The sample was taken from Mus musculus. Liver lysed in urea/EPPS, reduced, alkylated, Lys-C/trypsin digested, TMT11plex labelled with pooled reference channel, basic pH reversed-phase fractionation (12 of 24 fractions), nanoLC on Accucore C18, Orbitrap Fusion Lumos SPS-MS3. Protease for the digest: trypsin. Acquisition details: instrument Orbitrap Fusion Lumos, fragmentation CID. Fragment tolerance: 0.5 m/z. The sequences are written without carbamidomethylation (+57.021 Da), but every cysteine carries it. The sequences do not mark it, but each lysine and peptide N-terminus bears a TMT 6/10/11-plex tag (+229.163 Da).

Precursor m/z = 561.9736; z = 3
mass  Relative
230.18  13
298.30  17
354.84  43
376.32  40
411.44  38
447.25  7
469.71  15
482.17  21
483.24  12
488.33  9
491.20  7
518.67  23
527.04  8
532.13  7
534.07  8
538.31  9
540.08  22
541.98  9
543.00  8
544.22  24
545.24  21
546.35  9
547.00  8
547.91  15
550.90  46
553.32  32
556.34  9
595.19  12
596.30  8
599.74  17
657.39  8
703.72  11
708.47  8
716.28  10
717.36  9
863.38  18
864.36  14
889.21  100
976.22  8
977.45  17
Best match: DHILLFNDAHFL, secure
Calculated monoisotopic mass: 1682.8983 Da
Precursor error: +0.4 ppm
Backbone bonds with an ion: 9 of 11
Protein match: Tetratricopeptide repeat protein 38 (Ttc38, A3KMP2)
Residues: 322-333
Observed mass: 1682.899 Da
Cleavage: one end was not made by the enzyme
Peak identities: 298.30 b3^2, 354.84 b4^2, 411.44 b5^2, 447.25 y11^3, 482.17 b2, 541.98 b7^2, 595.19 b3, 599.74 b8^2, 703.72 b10^2, 708.47 b4, 716.28 y6, 863.38 y7